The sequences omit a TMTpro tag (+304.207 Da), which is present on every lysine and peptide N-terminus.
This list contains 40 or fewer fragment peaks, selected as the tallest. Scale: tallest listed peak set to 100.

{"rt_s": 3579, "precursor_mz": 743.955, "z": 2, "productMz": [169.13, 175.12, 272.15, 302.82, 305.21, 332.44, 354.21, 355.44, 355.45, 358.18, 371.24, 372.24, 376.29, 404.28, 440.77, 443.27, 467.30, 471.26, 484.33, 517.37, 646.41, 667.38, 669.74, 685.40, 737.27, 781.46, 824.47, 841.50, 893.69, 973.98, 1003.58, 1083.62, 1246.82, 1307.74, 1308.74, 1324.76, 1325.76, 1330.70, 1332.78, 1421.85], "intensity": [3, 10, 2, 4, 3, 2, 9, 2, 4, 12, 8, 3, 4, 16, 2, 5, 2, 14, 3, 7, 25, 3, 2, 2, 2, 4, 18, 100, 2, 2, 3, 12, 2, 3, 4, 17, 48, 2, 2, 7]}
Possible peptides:
1. VLEPPYLPVR | secure
Mods: only the fixed ones | Chemical formula: C65[13C]7H116N14[15N]2O17 | Calculated mass: 1485.8880 Da | Share of listed intensity explained: 66% | Bond coverage: 6 of 9 | From protein: Lysyl oxidase homolog 1 (Loxl1, P97873) | Location: 359-368 | Species: Mus musculus
Assignments:
m/z 175.12: y1
m/z 371.24: y3
m/z 484.33: y4
m/z 841.50: y7
m/z 1083.62: y9
m/z 404.28: b1
m/z 517.37: b2
m/z 646.41: b3
m/z 1003.58: b6
m/z 354.21: y3-NH3
m/z 467.30: y4-NH3
m/z 824.47: y7-NH3
m/z 376.29: a1
m/z 358.18: PPY internal
m/z 471.26: PPYL internal
m/z 667.38: PPYLPV internal
m/z 305.21: cleaved tag

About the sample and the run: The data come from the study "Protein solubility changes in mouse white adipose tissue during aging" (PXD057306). The sample derives from Mus musculus. The study examines how protein solubility (the insoluble proteome) changes in mouse white adipose tissue with aging. Soluble and insoluble tissue fractions were labeled with 18-plex TMT, pooled into one mix, and analyzed as a series of basic pH reverse phase fractions. Sample details: run type: fraction series; material: white adipose tissue; fraction: basic pH reverse phase fraction 40. Digestion was done with trypsin. The instrument was Q Exactive HF, and the fragmentation method was HCD.